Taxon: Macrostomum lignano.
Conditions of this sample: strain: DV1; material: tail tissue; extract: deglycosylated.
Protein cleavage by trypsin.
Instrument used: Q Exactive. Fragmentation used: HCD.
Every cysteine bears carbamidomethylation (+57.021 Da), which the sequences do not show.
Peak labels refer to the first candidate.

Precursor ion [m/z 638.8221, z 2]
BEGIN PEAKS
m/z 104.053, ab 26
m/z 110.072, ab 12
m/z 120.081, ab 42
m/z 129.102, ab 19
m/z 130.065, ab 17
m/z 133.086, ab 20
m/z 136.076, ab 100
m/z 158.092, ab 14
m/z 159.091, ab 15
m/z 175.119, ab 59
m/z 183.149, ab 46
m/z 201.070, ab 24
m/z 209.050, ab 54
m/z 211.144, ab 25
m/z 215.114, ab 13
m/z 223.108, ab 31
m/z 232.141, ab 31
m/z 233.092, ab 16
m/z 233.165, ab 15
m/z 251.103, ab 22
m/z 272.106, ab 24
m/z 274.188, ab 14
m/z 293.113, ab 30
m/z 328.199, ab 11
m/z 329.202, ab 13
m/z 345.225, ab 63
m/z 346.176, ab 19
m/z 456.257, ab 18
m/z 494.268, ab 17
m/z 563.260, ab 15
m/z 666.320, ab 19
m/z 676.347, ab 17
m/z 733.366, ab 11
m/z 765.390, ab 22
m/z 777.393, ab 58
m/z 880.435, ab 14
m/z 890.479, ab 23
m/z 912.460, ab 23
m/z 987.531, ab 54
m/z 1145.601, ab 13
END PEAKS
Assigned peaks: 175.119 y1 +R; 274.188 y2 +V; 563.260 y4 +CE; 676.347 y5 +L; 777.393 y6 +T; 890.479 y7 +L; 987.531 y8 +P; 494.268 y8^2; 1145.601 y10 +SA; 158.092 y1-NH3; 201.070 b2-H2O; 272.106 b3-H2O; 104.053 imm M
Assignment: MSAPLTLCEVR
Match probability: 0.99
Modifications: only the fixed ones
Chemical formula: C53H93N15O17S2
Precursor mass error: -1.5 ppm
Explained intensity: 33%
Observed mass: 1275.630 Da
Residues whose order the peaks leave open: S2-A3, C8-E9